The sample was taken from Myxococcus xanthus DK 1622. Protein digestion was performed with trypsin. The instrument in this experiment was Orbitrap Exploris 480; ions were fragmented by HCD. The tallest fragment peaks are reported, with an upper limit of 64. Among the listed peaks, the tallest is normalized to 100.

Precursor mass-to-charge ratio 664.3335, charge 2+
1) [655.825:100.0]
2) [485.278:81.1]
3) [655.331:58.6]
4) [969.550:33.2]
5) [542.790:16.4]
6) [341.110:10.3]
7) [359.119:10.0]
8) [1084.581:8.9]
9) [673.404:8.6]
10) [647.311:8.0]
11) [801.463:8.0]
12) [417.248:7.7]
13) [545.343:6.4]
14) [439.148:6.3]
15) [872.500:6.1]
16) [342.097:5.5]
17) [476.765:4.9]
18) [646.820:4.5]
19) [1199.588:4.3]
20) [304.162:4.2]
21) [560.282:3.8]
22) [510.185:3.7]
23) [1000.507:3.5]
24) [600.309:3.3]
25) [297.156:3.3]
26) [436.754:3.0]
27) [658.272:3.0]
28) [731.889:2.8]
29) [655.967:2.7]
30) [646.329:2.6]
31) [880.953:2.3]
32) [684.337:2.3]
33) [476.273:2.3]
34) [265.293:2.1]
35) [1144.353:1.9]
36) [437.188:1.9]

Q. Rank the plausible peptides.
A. QDDPAQQKLER (confidence 0.99)

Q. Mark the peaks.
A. [(297.156, "int PAQ"), (304.162, "y2+"), (341.110, "b3-H2O+"), (342.097, "b3-NH3+"), (359.119, "b3+"), (417.248, "y3+"), (436.754, "y7++"), (439.148, "b4-NH3+"), (476.273, "y8-H2O++"), (476.765, "y8-NH3++"), (485.278, "y8++"), (510.185, "b5-NH3+"), (542.790, "y9++"), (545.343, "y4+"), (600.309, "y10++"), (655.331, "precursor-H2O++"), (655.825, "precursor-NH3++"), (673.404, "y5+"), (801.463, "y6+"), (872.500, "y7+"), (969.550, "y8+"), (1084.581, "y9+"), (1199.588, "y10+")]

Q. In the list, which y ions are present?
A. y2, y3, y4, y5, y6, y7, y8, y9 and y10.

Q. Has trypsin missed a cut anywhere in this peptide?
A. The number of missed sites is 1: after K8.